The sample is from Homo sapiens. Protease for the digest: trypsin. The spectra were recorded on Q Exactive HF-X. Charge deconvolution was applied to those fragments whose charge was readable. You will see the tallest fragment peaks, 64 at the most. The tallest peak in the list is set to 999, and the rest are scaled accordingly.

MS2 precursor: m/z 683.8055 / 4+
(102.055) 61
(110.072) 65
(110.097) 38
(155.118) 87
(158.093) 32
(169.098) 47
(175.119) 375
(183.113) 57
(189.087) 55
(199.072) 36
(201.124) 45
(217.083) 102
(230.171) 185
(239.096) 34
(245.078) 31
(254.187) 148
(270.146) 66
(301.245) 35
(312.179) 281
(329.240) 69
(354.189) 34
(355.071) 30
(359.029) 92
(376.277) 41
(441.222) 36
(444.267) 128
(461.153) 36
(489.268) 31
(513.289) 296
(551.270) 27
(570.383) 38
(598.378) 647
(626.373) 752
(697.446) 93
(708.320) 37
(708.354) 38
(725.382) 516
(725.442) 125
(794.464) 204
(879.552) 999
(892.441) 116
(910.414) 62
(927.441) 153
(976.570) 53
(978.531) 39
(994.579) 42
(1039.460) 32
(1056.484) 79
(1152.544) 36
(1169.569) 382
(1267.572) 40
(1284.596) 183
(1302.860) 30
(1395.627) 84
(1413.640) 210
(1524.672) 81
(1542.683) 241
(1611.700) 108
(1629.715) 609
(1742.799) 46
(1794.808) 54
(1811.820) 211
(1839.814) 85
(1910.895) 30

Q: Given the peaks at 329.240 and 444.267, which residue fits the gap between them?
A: Observed 115.027, residue mass 115.027, matched to aspartate (D).

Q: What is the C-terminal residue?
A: It is arginine (R).

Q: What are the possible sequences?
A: (tmt)-VDS(ph)LVS(ph)LSEEDLESDQREHR (prob. 0.95)

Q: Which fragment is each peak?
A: 102.055 -> imm E, 110.072 -> imm H, 158.093 -> y(1)-NH3, 175.119 -> y(1), 183.113 -> LS-H2O internal, 189.087 -> SE-CO internal, 199.072 -> SE-H2O internal, 201.124 -> LS internal, 217.083 -> SE internal, 230.171 -> cleaved tag, 245.078 -> ED internal, 301.245 -> a(1), 312.179 -> y(2), 329.240 -> b(1), 354.189 -> y(5)-H2O²⁺, 441.222 -> y(3), 444.267 -> b(2), 461.153 -> SEED internal, 513.289 -> b(3)-H3PO4, 551.270 -> QREH internal, 626.373 -> b(4)-H3PO4, 708.354 -> y(5)-NH3, 725.382 -> y(5), 725.442 -> b(5)-H3PO4, 892.441 -> b(6)-H3PO4, 910.414 -> y(7)-NH3, 927.441 -> y(7), 1039.460 -> y(8)-NH3, 1056.484 -> y(8), 1152.544 -> y(9)-NH3, 1169.569 -> y(9), 1267.572 -> y(10)-NH3, 1284.596 -> y(10), 1395.627 -> y(11)-H2O, 1413.640 -> y(11), 1524.672 -> y(12)-H2O, 1542.683 -> y(12), 1611.700 -> y(13)-H2O, 1629.715 -> y(13), 1742.799 -> y(14), 1811.820 -> y(15)-H3PO4, 1910.895 -> y(16)-H3PO4

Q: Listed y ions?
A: y1, y2, y3, y5, y7, y8, y9, y10, y11, y12, y13 and y14.

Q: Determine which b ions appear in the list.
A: b1 and b2.